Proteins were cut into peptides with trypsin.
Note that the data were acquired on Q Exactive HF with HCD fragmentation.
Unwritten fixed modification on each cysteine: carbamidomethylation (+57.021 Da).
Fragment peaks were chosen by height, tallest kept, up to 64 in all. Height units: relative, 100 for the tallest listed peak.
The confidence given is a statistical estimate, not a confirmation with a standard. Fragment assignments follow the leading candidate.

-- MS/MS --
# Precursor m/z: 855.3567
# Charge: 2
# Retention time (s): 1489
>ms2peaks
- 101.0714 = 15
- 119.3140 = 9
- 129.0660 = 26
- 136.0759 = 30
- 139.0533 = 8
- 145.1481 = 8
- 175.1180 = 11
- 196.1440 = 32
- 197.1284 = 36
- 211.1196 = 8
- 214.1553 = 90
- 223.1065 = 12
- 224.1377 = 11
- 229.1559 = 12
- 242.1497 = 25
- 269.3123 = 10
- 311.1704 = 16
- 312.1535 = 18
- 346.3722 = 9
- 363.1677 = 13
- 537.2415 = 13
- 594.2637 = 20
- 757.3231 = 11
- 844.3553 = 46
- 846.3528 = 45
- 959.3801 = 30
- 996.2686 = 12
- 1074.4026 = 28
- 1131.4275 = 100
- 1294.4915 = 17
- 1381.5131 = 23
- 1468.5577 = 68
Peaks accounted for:
a1 101.0714
imm Y 136.0759
y1 175.1180
a2 214.1553
b2-H2O 224.1377
b2 242.1497
b3-H2O 311.1704
b3-NH3 312.1535
y5 537.2415
y6 594.2637
y7 757.3231
y8 844.3553
p-H2O^2+ 846.3528
y9 959.3801
y10 1074.4026
y11 1131.4275
y12 1294.4915
y13 1381.5131
y14 1468.5577
Matches:
  QISSYGN[+0.9840]DSYGSMSGR, 99%
Elemental formula: C69H104N20O29S; Theoretical neutral mass: 1708.6999 Da; Precursor mass error: -0.6 ppm; Bond coverage: 11 of 15; Precursor neutral mass: 1708.699 Da; Residues whose order the peaks leave open: Q1-I2, S12-G15